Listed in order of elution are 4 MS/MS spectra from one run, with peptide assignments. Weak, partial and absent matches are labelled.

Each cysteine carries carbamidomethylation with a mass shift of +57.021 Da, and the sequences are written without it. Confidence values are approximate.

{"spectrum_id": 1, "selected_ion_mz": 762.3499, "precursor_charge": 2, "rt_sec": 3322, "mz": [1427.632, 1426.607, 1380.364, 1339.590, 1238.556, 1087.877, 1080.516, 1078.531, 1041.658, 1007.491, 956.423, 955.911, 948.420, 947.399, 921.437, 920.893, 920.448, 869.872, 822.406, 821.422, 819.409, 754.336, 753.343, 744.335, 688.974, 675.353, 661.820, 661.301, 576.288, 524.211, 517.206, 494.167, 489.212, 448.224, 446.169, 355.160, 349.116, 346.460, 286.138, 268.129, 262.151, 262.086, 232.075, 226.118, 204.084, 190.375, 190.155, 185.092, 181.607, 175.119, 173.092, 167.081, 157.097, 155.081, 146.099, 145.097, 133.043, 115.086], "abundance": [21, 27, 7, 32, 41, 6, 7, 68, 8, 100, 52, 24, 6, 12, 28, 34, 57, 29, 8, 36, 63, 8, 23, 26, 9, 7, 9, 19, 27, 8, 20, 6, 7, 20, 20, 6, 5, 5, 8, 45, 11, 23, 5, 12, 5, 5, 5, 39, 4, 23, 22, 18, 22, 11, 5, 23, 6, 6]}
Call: PSTCASTGSVQWSR
Estimated probability: 99%
Peak assignments: immonium C(cam) at 133.043, a2+ at 157.097, b2-H2O+ at 167.081, y1+ at 175.119, b2+ at 185.092, internal-CA at 232.075, internal-TC at 262.086, y2+ at 262.151, b3-H2O+ at 268.129, b3+ at 286.138, internal-STC at 349.116, b4+ at 446.169, y3+ at 448.224, a5+ at 489.212, b5+ at 517.206, y4+ at 576.288, y12-H2O++ at 661.301, y5+ at 675.353, parent-H2O++ at 753.343, y7+ at 819.409, y8+ at 920.448, b10+ at 948.420, y9+ at 1007.491, y10+ at 1078.531, y11+ at 1238.556, y12+ at 1339.590

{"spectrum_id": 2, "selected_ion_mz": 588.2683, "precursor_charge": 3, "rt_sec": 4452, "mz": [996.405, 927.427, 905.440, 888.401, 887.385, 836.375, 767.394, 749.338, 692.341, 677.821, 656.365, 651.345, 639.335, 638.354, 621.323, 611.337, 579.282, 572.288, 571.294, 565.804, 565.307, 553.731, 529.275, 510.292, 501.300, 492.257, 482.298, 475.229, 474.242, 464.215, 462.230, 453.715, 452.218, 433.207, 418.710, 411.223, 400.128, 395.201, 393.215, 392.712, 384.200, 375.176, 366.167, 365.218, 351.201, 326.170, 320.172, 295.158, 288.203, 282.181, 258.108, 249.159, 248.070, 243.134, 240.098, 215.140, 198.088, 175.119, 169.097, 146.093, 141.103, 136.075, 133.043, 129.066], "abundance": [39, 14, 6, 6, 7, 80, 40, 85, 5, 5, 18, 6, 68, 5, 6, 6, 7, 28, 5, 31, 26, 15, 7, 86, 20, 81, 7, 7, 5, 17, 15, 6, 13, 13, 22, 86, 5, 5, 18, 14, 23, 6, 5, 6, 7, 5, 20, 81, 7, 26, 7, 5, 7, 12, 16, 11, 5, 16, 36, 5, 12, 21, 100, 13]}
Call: PALEVEQCSCPPGYR
Estimated probability: 99%
Peak assignments: immonium C(cam) at 133.043, immonium Y at 136.075, a2+ at 141.103, b2+ at 169.097, y1+ at 175.119, internal-LE-CO at 215.140, internal-EQ-H2O at 240.098, internal-LE at 243.134, internal-CS at 248.070, internal-EQ at 258.108, b3+ at 282.181, y5++ at 295.158, y2-H2O+ at 320.172, y6++ at 375.176, b4-H2O+ at 393.215, y3+ at 395.201, b4+ at 411.223, y4-H2O+ at 474.242, y4-NH3+ at 475.229, a5+ at 482.298, y4+ at 492.257, b5+ at 510.292, y9-H2O++ at 553.731, y5-NH3+ at 572.288, a6+ at 611.337, b6-H2O+ at 621.323, b6+ at 639.335, y6+ at 749.338, b7+ at 767.394, y7+ at 836.375, b8+ at 927.427, y8+ at 996.405

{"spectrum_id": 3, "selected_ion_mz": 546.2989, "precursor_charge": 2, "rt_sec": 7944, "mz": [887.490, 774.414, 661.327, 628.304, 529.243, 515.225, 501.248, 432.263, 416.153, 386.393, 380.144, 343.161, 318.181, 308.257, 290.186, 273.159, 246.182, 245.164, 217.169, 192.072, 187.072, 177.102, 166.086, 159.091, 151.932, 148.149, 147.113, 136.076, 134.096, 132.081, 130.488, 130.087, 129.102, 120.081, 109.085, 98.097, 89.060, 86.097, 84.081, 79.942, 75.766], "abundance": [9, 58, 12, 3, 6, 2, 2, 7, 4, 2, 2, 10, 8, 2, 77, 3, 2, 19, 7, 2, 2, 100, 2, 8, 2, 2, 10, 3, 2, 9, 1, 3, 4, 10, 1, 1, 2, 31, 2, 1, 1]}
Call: FGILNN(deam)WVK
Estimated probability: 55%
Not ruled out: FGILN(deam)NWVK [40%]
The peaks do not settle the modification site.
Peak assignments (top candidate): immonium K-NH3 at 84.081, immonium L/I at 86.097, immonium F at 120.081, y1-H2O+ at 129.102, y1-NH3+ at 130.087, y1+ at 147.113, immonium W at 159.091, a2+ at 177.102, y2+ at 246.182, a3+ at 290.186, b3+ at 318.181, internal-LNN(deam) at 343.161, internal-NN(deam)W at 416.153, y3+ at 432.263, internal-NN(deam)WV at 515.225, internal-LNN(deam)W at 529.243, y5+ at 661.327, y6+ at 774.414, y7+ at 887.490

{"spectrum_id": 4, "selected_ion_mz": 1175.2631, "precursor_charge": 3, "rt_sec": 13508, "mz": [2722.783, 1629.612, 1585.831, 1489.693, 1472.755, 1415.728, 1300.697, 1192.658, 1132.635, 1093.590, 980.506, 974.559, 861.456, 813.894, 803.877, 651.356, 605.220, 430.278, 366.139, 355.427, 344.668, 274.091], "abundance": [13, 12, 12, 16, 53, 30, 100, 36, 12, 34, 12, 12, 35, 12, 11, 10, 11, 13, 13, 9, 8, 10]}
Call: PAPSALGSADLLVCNCAVAALGDPASALSNMVAALR
Estimated probability: 90%
Peak assignments: y4+ at 430.278, y8+ at 861.456, y9+ at 974.559, b11+ at 980.506, b12+ at 1093.590, y11+ at 1132.635, b13+ at 1192.658, y13+ at 1300.697, y14+ at 1415.728, y15+ at 1472.755, y16+ at 1585.831

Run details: The sample was sourced from Homo sapiens. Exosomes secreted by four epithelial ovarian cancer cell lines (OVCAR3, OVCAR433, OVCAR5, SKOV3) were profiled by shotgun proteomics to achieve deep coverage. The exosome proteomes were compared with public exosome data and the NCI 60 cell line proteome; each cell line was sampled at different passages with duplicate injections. Recorded for this sample: strain: OVCAR433; material: exosomes from cell culture; health: epithelial ovarian cancer; method: Q Exactive LC-MS/MS. The method of fragmentation was HCD.